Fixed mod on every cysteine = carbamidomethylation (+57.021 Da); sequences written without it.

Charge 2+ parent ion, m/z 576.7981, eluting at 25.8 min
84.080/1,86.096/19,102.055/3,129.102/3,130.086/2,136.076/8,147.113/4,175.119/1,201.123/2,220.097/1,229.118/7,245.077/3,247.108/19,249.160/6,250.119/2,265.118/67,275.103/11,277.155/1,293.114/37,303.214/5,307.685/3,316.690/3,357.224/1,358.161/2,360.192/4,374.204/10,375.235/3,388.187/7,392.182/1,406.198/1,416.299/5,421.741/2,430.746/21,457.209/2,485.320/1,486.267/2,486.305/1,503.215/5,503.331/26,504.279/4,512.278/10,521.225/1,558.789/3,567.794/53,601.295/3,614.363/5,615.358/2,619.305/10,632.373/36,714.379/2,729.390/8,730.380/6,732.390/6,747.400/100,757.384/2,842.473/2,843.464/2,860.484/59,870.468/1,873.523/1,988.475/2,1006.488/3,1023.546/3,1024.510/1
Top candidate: EYIDESLRK (almost certain, 99%)
PTMs: none
Error: -0.5 ppm
Share of listed intensity explained: 89%
Cleavages seen: 8 of 8
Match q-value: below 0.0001
Protein: ATP synthase subunit b (atpF, A0A2M8MAV3)
Position in protein: 42-50
Protein's organism: Prevotella intermedia
Order not fixed by the main ion series: none
Annotated peaks:
- 147.113: y1
- 303.214: y2
- 416.299: y3
- 503.331: y4
- 632.373: y5
- 316.690: y5++
- 747.400: y6
- 374.204: y6++
- 860.484: y7
- 430.746: y7++
- 1023.546: y8
- 512.278: y8++
- 293.114: b2
- 406.198: b3
- 521.225: b4
- 1006.488: b8
- 129.102: y1-H2O
- 130.086: y1-NH3
- 485.320: y4-H2O
- 486.305: y4-NH3
- 614.363: y5-H2O
- 307.685: y5-H2O++
- 729.390: y6-H2O
- 730.380: y6-NH3
- 842.473: y7-H2O
- 843.464: y7-NH3
- 421.741: y7-H2O++
- 275.103: b2-H2O
- 388.187: b3-H2O
- 503.215: b4-H2O
- 988.475: b8-H2O
- 102.055: a1
- 265.118: a2
- 567.794: precursor-H2O++
- 201.123: int(SL)
- 229.118: int(ID)
- 245.077: int(DE)
- 249.160: int(YI-CO)
- 277.155: int(YI)
- 357.224: int(SLR)
- 358.161: int(IDE)
- 392.182: int(YID)
- 486.267: int(ESLR)
- 84.080: imm K-NH3
- 86.096: imm L/I
- 136.076: imm Y

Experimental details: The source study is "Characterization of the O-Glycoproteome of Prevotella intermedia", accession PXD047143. The biological source of the sample is Prevotella intermedia ATCC 25611 = DSM 20706. Cells lysed and fractionated; SDS-PAGE into 12 gel segments, in-gel trypsin digestion; Dionex UHPLC with Orbitrap Fusion Lumos, FAIMS, HCD/CID/ETD/EThcD. Sample conditions: strain: ATCC 25611. Enzyme used for proteolysis: trypsin. These spectra were measured on Orbitrap Fusion Lumos.